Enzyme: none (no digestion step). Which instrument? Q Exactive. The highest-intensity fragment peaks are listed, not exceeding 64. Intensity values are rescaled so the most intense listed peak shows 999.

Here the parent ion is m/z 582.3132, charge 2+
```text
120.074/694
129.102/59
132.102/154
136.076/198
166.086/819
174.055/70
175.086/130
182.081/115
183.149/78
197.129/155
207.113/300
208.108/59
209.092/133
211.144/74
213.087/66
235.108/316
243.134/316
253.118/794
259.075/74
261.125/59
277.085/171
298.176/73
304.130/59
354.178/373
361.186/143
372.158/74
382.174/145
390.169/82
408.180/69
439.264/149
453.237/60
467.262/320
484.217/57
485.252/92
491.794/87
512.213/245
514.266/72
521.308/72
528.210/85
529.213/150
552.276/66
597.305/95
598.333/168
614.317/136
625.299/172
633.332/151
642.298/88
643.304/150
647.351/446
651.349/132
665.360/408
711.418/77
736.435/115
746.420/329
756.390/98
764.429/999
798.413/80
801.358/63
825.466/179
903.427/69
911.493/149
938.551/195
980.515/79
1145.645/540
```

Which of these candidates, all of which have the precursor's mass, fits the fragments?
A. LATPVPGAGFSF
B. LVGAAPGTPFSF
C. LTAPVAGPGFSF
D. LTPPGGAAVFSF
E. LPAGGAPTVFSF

E, namely LPAGGAPTVFSF.

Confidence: 99%
Matched peaks: 166.09 y(1)+, 183.15 a(2)+, 211.14 b(2)+, 235.11 y(2)-H2O+, 253.12 y(2)+, 298.18 int. PTV, 354.18 int. PAGGA, 382.17 y(3)-H2O+, 439.26 a(6)+, 467.26 b(6)+, 647.35 b(8)-H2O+, 665.36 b(8)+, 736.44 a(9)+, 746.42 b(9)-H2O+, 764.43 b(9)+, 911.49 b(10)+, 980.52 b(11)-H2O+